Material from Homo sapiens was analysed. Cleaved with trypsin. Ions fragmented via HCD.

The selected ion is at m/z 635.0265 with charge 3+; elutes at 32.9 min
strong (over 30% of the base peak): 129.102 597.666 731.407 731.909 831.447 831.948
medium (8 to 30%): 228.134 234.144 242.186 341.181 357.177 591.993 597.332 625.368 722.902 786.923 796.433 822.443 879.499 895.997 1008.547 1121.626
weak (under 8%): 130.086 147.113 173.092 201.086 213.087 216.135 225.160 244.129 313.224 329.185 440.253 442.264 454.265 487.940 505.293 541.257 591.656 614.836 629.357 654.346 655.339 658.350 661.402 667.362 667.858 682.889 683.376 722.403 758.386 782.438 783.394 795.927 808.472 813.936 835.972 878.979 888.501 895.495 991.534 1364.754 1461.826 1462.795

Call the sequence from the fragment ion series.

The precursor's neutral mass is 1902.058 Da, given m/z 635.0265 and charge 3+.

Stepping through the y ions from the C-terminus, beginning from water plus a proton (19.018):
y1 147.113: +128.095 = K
y2 234.144: +87.031 = S
y(n) 505.293: +271.149 = a stretch that the mass alone does not identify
y(n) 661.402: +156.109 = R
y(n) 808.472: +147.070 = F
y(n) 879.499: +71.027 = A
y(n) 1008.547: +129.048 = E
y(n) 1121.626: +113.079 = L/I
y(n) 1364.754: +243.128 = a gap (could be D + K, or R + S, in either order)
y(n) 1461.826: +97.072 = P
From the final y ion to the full peptide (MH+): 441.24 = a stretch that the mass alone does not identify

b ions in order from the N-terminus, measured from a proton (1.007):
b2 242.186: +241.179 = a gap (could be K + L/I, in either order)
b3 313.224: +71.038 = A
b4 442.264: +129.040 = E
b6 654.346: +212.082 = a gap (could be D + P, in either order)
b7 782.438: +128.092 = K

Given the precursor mass, the b ion at 654.346 and the y ion at 1364.754 break bonds that are 115.03 apart: D

Combined: (241.179 Da)AEPDKLEAFR(271.149 Da)SK. These steps give only the mass of each gap. Any L could be I.

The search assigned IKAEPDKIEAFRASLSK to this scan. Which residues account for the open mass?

The gap of 241.179 is IK, calculated 241.179.
The gap of 271.149 is ASL, calculated 271.153.
Its calculated mass is 1902.057 Da, and the precursor gives 1902.058.

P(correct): 0.99
Peak labels: 129.102 -> y1-H2O, 130.086 -> y1-NH3, 147.113 -> y1, 173.092 -> internal-AE-CO, 201.086 -> internal-AE, 213.087 -> internal-PD, 216.135 -> y2-H2O, 225.160 -> b2-NH3, 234.144 -> y2, 242.186 -> b2, 244.129 -> internal-DK, 313.224 -> b3, 341.181 -> internal-PDK, 440.253 -> y8++, 442.264 -> b4, 454.265 -> internal-PDKI, 505.293 -> y5, 597.332 -> y16+++, 597.666 -> y16+++ M+1, 625.368 -> y11++, 629.357 -> prec-NH3+++, 654.346 -> b6, 661.402 -> y6, 682.889 -> y12++, 722.403 -> y13-H2O++, 722.902 -> y13-NH3++, 731.407 -> y13++, 731.909 -> y13++ M+1, 782.438 -> b7, 786.923 -> y14-H2O++, 795.927 -> y14++, 796.433 -> y14++ M+1, 808.472 -> y7, 822.443 -> y15-H2O++, 831.447 -> y15++, 831.948 -> y15++ M+1, 878.979 -> b16++, 879.499 -> y8, 895.495 -> y16++, 895.997 -> y16++ M+1, 991.534 -> y9-NH3, 1008.547 -> y9, 1121.626 -> y10, 1364.754 -> y12, 1461.826 -> y13